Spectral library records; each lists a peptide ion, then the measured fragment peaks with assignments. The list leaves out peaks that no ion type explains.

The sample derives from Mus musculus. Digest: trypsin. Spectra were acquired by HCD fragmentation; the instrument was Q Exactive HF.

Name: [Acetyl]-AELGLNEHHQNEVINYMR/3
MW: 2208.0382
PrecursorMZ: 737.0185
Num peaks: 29
136.076 22 immonium Y
143.118 34 internal LG-28
158.092 14 y1-17
171.113 18 internal LG
175.119 64 y1
228.134 23 internal LN
243.098 100 b2
244.093 28 internal NE
247.130 19 internal HH-28
249.098 29 internal EH-18
266.125 26 internal HQ
267.109 19 internal EH
275.125 25 internal HH
285.156 13 internal GLN
289.133 18 y2-17
306.159 16 y2
343.161 14 internal NEV
356.181 33 b3
363.141 18 internal NEH-18
381.152 25 internal NEH
583.266 42 y4
696.350 39 y5
795.419 31 y6
1038.504 41 y8
1149.542 18 y9-17
1166.561 38 y9
1167.566 44 y9 isotope
1303.621 39 y10
1304.623 48 y10 isotope
Confidence: firm

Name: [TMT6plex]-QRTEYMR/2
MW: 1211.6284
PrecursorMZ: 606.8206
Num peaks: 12
136.076 37 immonium Y
158.092 27 y1-17
175.119 100 y1
230.170 45 tag ion
289.133 14 y2-17
330.233 8 a1
358.228 13 b1
469.223 13 y3
497.303 8 b2-17
598.351 7 b3-17
727.394 20 b4-17
744.419 8 b4
Confidence: good